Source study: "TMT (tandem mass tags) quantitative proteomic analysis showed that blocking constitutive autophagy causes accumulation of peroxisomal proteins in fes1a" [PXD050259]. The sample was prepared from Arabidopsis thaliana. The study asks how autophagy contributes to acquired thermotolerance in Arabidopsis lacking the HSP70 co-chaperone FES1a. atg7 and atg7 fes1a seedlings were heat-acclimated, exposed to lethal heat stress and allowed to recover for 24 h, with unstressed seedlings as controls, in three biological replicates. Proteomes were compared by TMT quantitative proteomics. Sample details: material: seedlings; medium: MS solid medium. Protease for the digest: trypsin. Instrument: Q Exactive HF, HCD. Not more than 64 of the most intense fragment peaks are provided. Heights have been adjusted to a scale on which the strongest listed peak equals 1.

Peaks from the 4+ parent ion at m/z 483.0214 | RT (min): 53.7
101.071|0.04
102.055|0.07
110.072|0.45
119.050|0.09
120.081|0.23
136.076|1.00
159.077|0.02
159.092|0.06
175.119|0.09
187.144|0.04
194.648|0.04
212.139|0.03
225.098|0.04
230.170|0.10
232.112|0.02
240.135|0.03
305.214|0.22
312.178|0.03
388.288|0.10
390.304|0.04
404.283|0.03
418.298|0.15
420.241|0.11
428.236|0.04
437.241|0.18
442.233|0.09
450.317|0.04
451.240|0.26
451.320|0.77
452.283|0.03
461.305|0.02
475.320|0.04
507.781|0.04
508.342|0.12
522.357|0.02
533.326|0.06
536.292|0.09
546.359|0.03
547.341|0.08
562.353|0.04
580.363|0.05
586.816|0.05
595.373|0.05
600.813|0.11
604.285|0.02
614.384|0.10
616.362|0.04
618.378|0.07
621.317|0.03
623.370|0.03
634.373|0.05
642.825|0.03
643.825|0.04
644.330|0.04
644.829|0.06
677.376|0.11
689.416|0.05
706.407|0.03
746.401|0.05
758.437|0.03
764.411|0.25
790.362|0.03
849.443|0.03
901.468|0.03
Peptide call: (tmtpro)-LEAAC(cam)VGTVESGK(tmtpro)
Posterior probability: 99%
Lower-ranked matches: n/a
Mods: a TMTpro tag on the N-terminus, carbamidomethylation on C5 and a TMTpro tag on K13
Precursor error: +1.6 ppm
Matched intensity: 26%
Bond coverage: 8 of 12
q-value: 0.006
Order not fixed by the main ion series: V6-E10
What each peak is:
101.071|0.04 <n/a>
102.055|0.07 <imm(E)>
110.072|0.45 <n/a>
119.050|0.09 <n/a>
120.081|0.23 <n/a>
136.076|1.00 <n/a>
159.077|0.02 <n/a>
159.092|0.06 <n/a>
175.119|0.09 <n/a>
187.144|0.04 <n/a>
194.648|0.04 <n/a>
212.139|0.03 <n/a>
225.098|0.04 <n/a>
230.170|0.10 <n/a>
232.112|0.02 <n/a>
240.135|0.03 <n/a>
305.214|0.22 <cleaved tag>
312.178|0.03 <n/a>
388.288|0.10 <n/a>
390.304|0.04 <a1>
404.283|0.03 <n/a>
418.298|0.15 <b1>
420.241|0.11 <n/a>
428.236|0.04 <n/a>
437.241|0.18 <n/a>
442.233|0.09 <n/a>
450.317|0.04 <n/a>
451.240|0.26 <n/a>
451.320|0.77 <y1>
452.283|0.03 <n/a>
461.305|0.02 <n/a>
475.320|0.04 <n/a>
507.781|0.04 <n/a>
508.342|0.12 <y2>
522.357|0.02 <n/a>
533.326|0.06 <n/a>
536.292|0.09 <n/a>
546.359|0.03 <n/a>
547.341|0.08 <b2>
562.353|0.04 <n/a>
580.363|0.05 <n/a>
586.816|0.05 <n/a>
595.373|0.05 <y3>
600.813|0.11 <n/a>
604.285|0.02 <n/a>
614.384|0.10 <n/a>
616.362|0.04 <n/a>
618.378|0.07 <b3>
621.317|0.03 <n/a>
623.370|0.03 <n/a>
634.373|0.05 <n/a>
642.825|0.03 <n/a>
643.825|0.04 <n/a>
644.330|0.04 <n/a>
644.829|0.06 <n/a>
677.376|0.11 <n/a>
689.416|0.05 <b4>
706.407|0.03 <y4-H2O>
746.401|0.05 <n/a>
758.437|0.03 <n/a>
764.411|0.25 <n/a>
790.362|0.03 <n/a>
849.443|0.03 <b5>
901.468|0.03 <n/a>